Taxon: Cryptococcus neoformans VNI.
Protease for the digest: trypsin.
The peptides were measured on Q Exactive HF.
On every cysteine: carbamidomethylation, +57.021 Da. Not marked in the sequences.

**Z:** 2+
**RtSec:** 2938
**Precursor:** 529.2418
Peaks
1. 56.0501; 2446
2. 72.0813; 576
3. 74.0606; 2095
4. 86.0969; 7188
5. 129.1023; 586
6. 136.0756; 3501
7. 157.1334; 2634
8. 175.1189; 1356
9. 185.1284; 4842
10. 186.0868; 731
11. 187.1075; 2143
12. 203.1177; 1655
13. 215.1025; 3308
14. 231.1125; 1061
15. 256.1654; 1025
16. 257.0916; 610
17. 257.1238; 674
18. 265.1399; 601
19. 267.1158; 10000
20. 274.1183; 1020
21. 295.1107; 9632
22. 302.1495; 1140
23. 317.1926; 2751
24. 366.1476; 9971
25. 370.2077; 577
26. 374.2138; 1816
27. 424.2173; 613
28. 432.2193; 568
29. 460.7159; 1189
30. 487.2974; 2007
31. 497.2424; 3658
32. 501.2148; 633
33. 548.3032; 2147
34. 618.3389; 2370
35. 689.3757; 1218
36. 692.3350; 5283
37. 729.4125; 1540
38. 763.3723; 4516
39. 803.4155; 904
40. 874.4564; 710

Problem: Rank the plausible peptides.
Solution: {"M[Oxidation]FAYPDAAR": "99%"}

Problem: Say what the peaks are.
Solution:
imm. Y 136.0756
y1 175.1189
b2-CH4SO 231.1125
y5++ 265.1399
a2 267.1158
b2 295.1107
b3-CH4SO 302.1495
y3 317.1926
b3 366.1476
y4 432.2193
p-CH4SO++ 497.2424
y6 692.3350
y7 763.3723
Apparently also in the isolation window: LAANAMLAQR, charge 2, m/z 529.79; its peaks: b2 185.1284, b3 256.1654, b4 370.2077, y3 374.2138, y4 487.2974, y5 618.3389, y6 689.3757, y7 803.4155, y8 874.4564